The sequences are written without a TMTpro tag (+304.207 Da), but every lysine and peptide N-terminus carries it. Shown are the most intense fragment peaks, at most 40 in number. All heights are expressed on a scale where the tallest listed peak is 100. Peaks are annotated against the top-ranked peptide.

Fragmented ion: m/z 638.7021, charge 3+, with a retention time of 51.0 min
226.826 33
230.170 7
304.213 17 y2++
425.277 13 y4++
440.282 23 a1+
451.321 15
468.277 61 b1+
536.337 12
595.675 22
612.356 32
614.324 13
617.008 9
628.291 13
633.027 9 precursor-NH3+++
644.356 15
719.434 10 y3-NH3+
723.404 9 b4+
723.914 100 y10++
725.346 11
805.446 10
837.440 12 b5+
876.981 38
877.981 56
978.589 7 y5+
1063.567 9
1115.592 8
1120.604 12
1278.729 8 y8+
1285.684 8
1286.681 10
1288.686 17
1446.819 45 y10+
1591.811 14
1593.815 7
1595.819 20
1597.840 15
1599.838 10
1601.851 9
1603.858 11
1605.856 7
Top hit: YPASNVEIEKR (99%)
Modifications: only the fixed ones
Chemical formula: C73[13C]14H142N18[15N]4O25
Calculated monoisotopic mass: 1913.0868 Da
Precursor mass error: -1.2 ppm
Bond coverage: 7 of 10

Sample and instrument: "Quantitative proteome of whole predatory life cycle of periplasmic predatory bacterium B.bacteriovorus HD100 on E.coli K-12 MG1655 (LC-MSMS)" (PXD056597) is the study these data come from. Source organism: Bdellovibrio bacteriovorus HD100. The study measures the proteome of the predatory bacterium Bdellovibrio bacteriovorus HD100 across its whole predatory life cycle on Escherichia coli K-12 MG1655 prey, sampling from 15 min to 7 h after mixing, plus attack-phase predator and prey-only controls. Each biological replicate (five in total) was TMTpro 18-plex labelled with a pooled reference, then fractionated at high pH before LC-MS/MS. Recorded for this sample: strain: HD100 and K-12 MG1655; material: cell pellet; genotype: wild type; medium: Ca/HEPES buffer. The sample was digested using trypsin. Note that the instrument was Orbitrap Fusion Lumos.